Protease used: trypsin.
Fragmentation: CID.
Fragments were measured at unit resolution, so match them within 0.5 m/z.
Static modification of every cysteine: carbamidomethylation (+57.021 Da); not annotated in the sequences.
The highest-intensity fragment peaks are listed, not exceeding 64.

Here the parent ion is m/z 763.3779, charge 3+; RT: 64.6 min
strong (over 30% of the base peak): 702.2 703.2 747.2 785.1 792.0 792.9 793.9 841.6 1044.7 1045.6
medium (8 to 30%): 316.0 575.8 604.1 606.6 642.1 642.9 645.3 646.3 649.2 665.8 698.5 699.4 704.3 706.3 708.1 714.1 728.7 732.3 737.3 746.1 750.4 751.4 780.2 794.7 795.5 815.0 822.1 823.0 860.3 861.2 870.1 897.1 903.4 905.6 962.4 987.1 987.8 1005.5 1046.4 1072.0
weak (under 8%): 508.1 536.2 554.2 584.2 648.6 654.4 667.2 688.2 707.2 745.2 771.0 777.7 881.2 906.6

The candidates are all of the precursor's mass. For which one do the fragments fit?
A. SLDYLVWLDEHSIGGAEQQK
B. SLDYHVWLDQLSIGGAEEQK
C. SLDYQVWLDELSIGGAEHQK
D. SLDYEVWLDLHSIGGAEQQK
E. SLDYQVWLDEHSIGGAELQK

Option E. Counting the matched b and y ions gives 6 for A, 6 for B, 10 for C, 9 for D and 16 for E.

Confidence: very high, 99%
Fragment ions:
m/z 316.0: b3
m/z 604.1: y16 3+
m/z 645.3: y6
m/z 688.2: b6-H2O
m/z 702.2: y7
m/z 703.2: y7 isotope
m/z 706.3: b6
m/z 707.2: b6 isotope
m/z 737.3: b12 2+
m/z 785.1: b13-H2O 2+
m/z 792.0: y14 2+
m/z 793.9: b13 2+
m/z 841.6: y15 2+
m/z 905.6: y16 2+
m/z 987.1: y17 2+
m/z 1005.5: b8
m/z 1044.7: y18 2+